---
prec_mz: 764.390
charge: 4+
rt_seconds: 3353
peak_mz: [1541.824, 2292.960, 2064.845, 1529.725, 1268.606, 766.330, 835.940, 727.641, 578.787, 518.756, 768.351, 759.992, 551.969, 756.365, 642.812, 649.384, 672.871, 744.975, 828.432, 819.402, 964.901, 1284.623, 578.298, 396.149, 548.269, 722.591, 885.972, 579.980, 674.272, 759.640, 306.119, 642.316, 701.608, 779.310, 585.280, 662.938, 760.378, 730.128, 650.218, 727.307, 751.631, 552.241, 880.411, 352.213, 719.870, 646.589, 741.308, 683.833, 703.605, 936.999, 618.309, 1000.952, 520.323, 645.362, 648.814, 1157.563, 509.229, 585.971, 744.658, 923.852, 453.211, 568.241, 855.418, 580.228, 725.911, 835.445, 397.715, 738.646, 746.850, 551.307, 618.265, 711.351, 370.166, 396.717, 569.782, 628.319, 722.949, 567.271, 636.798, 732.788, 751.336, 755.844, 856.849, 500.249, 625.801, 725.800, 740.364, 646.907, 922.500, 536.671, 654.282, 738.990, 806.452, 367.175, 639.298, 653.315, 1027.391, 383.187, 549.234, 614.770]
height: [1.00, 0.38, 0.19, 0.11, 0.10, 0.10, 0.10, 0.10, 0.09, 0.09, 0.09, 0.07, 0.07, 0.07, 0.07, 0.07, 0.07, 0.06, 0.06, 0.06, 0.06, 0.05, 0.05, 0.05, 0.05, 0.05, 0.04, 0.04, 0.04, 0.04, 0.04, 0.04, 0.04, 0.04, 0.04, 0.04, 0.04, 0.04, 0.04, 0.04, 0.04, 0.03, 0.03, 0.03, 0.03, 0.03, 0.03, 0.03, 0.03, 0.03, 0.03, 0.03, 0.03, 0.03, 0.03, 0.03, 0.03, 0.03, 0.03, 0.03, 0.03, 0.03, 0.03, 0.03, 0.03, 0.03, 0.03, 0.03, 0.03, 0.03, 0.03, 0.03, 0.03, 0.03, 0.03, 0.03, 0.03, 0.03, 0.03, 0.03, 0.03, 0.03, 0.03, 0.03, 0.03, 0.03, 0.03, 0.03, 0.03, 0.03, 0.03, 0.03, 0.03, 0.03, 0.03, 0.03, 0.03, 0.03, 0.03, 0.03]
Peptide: GLIVHQGTDDFTTQPTGNAGGRVAC[Carbamidomethyl]AGIIK
Assignment confidence: 60%
Next best: another sequence or form, 40%
Neutral mass: 3053.531 Da
Fragment assignments: b10²⁺ at 518.756, b5 at 520.323, y11²⁺ at 551.307, b12²⁺ at 642.812, b8 at 806.452, y17²⁺ at 835.445, y18²⁺ at 885.972, b25-H2O²⁺ at 1268.606, b12 at 1284.623, y16 at 1541.824

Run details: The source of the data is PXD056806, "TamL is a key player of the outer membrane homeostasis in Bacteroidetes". Origin (species): Flavobacterium johnsoniae. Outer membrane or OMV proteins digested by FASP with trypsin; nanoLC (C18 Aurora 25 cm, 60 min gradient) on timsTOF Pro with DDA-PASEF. Recorded for this sample: medium: CYE medium. Cleavage enzyme: trypsin. Tandem mass spectra were obtained on timsTOF Pro.